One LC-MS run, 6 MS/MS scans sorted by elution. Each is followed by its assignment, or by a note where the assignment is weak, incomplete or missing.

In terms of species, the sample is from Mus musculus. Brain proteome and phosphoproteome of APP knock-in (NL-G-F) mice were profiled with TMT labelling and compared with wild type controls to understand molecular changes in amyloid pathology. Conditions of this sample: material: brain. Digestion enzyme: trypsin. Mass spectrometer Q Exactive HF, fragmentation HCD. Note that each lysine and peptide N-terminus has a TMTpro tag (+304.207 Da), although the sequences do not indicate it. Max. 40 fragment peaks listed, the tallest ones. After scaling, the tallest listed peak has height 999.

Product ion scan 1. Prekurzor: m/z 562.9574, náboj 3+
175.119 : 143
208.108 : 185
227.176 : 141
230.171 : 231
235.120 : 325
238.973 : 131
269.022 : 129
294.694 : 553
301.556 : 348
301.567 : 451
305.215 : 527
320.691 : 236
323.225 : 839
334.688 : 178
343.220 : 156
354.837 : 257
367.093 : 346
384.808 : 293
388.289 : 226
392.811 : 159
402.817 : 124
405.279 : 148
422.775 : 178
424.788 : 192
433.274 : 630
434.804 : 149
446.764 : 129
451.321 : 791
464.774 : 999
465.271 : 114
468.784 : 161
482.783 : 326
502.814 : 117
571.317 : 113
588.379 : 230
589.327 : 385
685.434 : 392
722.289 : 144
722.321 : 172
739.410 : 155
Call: QSS[+79.9663]PAM[+15.9949]PHK
Est. probability: 0.40
Alternative assignments: QS[+79.9663]SPAM[+15.9949]PHK 0.15
Peak annotations (top candidate): 451.321 is y1, 588.379 is y2, 294.694 is y2 2+, 685.434 is y3, 343.220 is y3 2+, 433.274 is b1, 589.327 is b3-H3PO4, 405.279 is a1, 305.215 is intact tag

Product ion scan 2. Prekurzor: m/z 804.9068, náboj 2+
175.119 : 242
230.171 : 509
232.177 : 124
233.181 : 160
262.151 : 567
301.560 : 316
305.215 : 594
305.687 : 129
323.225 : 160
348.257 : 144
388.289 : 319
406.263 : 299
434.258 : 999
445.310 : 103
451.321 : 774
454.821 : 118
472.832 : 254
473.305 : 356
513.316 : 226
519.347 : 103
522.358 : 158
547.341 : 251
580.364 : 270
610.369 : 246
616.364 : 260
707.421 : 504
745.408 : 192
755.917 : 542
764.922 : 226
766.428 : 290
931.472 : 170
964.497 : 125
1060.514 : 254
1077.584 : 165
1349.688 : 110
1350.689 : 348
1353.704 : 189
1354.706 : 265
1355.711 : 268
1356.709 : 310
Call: ELS[+79.9663]EGEEK
Est. probability: 0.95
Peak annotations: 451.321 is y1, 580.364 is y2, 766.428 is y4, 434.258 is b1, 547.341 is b2, 964.497 is y6-H3PO4, 1077.584 is y7-H3PO4, 616.364 is b3-H3PO4, 745.408 is b4-H3PO4, 931.472 is b6-H3PO4, 1060.514 is b7-H3PO4, 406.263 is a1, 519.347 is a2, 755.917 is p-H3PO4 2+, 305.215 is intact tag

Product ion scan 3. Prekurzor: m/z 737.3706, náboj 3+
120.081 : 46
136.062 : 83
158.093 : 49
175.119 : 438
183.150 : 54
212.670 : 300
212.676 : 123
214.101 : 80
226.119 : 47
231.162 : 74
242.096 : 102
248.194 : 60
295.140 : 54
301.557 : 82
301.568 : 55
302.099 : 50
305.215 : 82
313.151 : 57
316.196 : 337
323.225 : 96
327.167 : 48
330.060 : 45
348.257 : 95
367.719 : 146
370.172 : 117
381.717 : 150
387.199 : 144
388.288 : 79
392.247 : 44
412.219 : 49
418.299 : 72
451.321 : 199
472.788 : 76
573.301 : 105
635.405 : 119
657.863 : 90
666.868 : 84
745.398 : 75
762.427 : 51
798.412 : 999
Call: RTS[+79.9663]MPLLNDPQSVPDR
Est. probability: 0.70
Alternative assignments: RT[+79.9663]SMPLLNDPQSVPDR 0.20
Peak annotations (top candidate): 175.119 is y1, 387.199 is y3, 573.301 is y5, 798.412 is y7, 231.162 is b1 2+, 158.093 is y1-NH3, 370.172 is y3-NH3, 316.196 is b3-H3PO4 2+, 762.427 is b4-H3PO4, 381.717 is b4-H3PO4 2+, 657.863 is b9-H3PO4 2+, 226.119 is internal PQ, 295.140 is internal PQS-H2O, 313.151 is internal PQS, 412.219 is internal PQSV, 305.215 is intact tag

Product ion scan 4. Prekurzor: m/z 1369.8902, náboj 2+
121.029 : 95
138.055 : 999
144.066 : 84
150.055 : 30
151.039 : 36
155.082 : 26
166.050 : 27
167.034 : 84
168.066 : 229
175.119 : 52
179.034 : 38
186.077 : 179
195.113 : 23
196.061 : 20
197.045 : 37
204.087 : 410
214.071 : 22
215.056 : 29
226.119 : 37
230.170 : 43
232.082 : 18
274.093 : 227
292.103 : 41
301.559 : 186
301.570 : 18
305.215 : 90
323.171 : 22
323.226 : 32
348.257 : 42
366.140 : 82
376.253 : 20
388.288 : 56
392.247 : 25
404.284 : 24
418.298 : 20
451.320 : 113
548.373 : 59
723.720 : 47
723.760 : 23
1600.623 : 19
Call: none found

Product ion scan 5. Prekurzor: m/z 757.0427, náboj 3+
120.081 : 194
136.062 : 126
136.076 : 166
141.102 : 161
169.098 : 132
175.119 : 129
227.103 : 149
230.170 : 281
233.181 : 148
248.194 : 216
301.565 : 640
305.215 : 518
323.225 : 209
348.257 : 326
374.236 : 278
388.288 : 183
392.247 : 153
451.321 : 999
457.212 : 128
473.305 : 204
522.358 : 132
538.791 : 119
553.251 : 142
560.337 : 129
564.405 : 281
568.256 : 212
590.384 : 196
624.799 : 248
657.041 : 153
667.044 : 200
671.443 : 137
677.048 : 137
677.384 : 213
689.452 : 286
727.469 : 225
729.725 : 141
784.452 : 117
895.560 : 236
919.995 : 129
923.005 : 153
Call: none found

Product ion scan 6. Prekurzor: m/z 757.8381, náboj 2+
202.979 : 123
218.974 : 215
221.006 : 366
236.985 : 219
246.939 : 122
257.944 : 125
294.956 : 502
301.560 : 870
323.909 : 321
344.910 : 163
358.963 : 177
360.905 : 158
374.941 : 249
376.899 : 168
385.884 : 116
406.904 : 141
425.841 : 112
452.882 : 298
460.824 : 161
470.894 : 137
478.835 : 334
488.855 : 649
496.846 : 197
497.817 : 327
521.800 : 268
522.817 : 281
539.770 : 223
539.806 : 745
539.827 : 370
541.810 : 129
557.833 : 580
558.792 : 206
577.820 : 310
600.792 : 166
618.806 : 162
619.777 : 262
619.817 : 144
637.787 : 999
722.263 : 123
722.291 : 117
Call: unassigned